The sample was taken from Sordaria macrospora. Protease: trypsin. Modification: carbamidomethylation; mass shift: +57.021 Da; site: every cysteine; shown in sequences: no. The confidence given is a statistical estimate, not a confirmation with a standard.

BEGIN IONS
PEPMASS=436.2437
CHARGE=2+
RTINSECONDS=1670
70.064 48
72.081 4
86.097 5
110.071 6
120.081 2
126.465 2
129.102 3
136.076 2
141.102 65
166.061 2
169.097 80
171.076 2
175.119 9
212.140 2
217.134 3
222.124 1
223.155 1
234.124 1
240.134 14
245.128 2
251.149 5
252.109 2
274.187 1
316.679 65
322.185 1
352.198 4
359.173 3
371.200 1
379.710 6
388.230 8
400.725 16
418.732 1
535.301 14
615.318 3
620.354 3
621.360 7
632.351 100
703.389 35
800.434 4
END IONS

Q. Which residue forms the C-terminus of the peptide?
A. That is arginine (R).

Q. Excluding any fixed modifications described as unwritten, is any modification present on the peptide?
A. Nope.

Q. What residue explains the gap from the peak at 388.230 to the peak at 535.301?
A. The residue matching the gap of 147.071 is phenylalanine (F), residue mass 147.068.

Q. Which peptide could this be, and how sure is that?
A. APAPFNVR (confidence 99%)

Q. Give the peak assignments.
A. {"70.064": "imm. P", "72.081": "imm. V", "120.081": "imm. F", "141.102": "a2", "169.097": "b2", "175.119": "y1", "212.140": "a3", "217.134": "internal PF-CO", "222.124": "b3-H2O", "240.134": "b3", "245.128": "internal PF", "274.187": "y2", "316.679": "y5++", "352.198": "y6++", "359.173": "internal PFN", "371.200": "y3-NH3", "388.230": "y3", "400.725": "y7++", "535.301": "y4", "632.351": "y5", "703.389": "y6", "800.434": "y7"}

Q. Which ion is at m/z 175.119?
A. That peak, m/z 175.119, is y1: the last residue (R), charge 1+.

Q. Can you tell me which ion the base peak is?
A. m/z: 632.351 | Ion: y5 | Description: the last 5 residues (PFNVR), charge 1+

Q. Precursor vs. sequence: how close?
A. Computed m/z 436.2429, giving +1.9 ppm error.

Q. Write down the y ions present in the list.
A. y1, y2, y3, y4, y5, y6 and y7.